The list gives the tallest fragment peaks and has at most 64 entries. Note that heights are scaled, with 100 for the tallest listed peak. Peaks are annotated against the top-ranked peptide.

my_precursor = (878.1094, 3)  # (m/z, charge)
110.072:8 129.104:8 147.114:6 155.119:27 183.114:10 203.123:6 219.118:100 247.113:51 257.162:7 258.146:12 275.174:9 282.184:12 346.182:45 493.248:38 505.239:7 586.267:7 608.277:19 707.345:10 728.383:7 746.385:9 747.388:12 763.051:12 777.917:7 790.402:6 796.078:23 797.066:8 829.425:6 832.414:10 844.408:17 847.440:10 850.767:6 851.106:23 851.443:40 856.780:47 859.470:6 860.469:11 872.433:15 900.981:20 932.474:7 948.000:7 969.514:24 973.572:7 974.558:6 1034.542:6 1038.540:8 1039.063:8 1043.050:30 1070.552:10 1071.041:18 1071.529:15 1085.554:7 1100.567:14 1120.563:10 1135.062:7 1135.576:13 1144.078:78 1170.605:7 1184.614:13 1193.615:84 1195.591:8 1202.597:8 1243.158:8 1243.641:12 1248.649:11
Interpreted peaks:
y1 147.11
y2 275.17
y4 493.25
y5 608.28
y6 707.35
y7 844.41
y9 1085.55
y10 1184.61
y12^2 728.38
y13^2 777.92
y14^2 851.44
y15^2 900.98
y16^2 969.51
y17^2 1043.05
y18^2 1100.57
y19^2 1144.08
y19^3 763.05
y20^2 1193.62
y20^3 796.08
y21^2 1243.16
b2 247.11
b3 346.18
b18^2 1070.55
y1-H2O 129.10
y2-H2O 257.16
y2-NH3 258.15
y17-NH3^2 1034.54
y19-H2O^2 1135.06
y19-NH3^2 1135.58
b2-CH4SO 183.11
b3-CH4SO 282.18
a2 219.12
precursor-CH4SO^3 856.78
precursor-NH3^3 872.43
H immonium 110.07
Hits:
- M[+15.9949]VVSDFHVFVRDVLQHVDSMQK | secure, 99%
Monoisotopic mass: 2631.2938 Da; Error: +4.8 ppm; Bond coverage: 18 of 21; Organism: Homo sapiens; Measured neutral mass: 2631.306 Da

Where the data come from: Organism: Homo sapiens. For digestion, trypsin was used. The method of fragmentation was HCD.